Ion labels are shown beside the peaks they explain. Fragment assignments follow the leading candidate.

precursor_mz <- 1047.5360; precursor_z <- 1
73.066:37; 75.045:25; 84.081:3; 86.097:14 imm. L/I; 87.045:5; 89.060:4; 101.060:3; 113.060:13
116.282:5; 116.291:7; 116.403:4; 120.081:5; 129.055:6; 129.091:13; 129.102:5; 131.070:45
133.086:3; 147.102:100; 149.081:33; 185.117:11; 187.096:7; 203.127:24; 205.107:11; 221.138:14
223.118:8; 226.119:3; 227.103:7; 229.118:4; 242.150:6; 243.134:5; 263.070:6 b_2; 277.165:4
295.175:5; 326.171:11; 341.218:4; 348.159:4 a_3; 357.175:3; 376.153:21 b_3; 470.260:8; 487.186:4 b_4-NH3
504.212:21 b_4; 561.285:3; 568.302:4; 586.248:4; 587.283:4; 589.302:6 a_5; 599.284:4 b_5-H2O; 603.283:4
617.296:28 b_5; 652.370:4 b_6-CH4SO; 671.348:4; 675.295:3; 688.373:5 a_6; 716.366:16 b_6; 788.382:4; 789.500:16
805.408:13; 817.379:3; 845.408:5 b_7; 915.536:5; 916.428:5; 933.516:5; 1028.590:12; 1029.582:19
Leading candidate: M[+15.9949]DIQLVEAL
Conf.: 90%
Other contenders: nothing close
PTMs: oxidation on M1
Calculated mass: 1046.5318 Da
Error: -2.9 ppm
Share of listed intensity explained: 20%
Bond coverage: 6 of 8
Residues whose order the peaks leave open: M1-D2, A8-L9

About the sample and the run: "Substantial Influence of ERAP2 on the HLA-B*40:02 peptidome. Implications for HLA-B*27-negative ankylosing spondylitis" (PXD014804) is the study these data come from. The analysed material came from Homo sapiens. Protease treatment was omitted before the peptides were measured. Tandem mass spectra were obtained on Q Exactive by means of HCD fragmentation.